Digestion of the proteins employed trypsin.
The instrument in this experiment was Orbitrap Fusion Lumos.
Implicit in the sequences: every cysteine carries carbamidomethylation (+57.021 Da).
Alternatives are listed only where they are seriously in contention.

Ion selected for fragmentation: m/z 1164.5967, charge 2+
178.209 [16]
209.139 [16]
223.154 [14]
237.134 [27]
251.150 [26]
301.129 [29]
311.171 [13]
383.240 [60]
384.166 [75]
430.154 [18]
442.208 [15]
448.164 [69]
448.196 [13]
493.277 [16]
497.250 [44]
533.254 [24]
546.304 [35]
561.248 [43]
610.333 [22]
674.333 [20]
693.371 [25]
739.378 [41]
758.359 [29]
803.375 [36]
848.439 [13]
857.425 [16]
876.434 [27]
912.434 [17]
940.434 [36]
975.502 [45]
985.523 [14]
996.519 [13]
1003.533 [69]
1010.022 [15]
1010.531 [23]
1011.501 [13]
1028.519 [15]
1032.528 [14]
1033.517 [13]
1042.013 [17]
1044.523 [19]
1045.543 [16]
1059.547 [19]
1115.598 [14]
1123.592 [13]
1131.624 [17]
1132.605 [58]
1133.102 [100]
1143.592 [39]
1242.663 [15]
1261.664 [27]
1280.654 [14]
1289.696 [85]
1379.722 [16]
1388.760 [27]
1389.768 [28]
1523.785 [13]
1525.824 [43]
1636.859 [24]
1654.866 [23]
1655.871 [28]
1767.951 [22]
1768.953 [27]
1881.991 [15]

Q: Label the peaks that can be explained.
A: 311.17: internal PNV | 383.24: y3 | 384.17: b3-CH4SO | 430.15: b3-H2O | 448.16: b3 | 448.20: internal FYH | 493.28: internal HLLE | 497.25: b4-CH4SO | 533.25: a4 | 546.30: y4 | 561.25: b4 | 610.33: b5-CH4SO | 674.33: b5 | 693.37: y5 | 739.38: b6-CH4SO | 758.36: internal PNVFYH | 803.38: b6 | 876.43: b7-CH4SO | 912.43: a7 | 940.43: b7 | 975.50: b8-CH4SO | 1003.53: y8 | 1032.53: b9-CH4SO | 1042.01: b17^2 | 1131.62: y9 | 1132.61: precursor-CH4SO^2 | 1133.10: precursor-CH4SO^2 M+1 | 1261.66: b11-CH4SO | 1289.70: y11 | 1388.76: y12 | 1389.77: y12 M+1 | 1525.82: y13 | 1636.86: y14-H2O | 1654.87: y14 | 1655.87: y14 M+1 | 1767.95: y15 | 1768.95: y15 M+1

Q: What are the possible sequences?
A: M[Oxidation]YHLLEHVGTKPNVFYHVK
Confidence: 99%

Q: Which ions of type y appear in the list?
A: y3, y4, y5, y8, y9, y11, y12, y13, y14 and y15.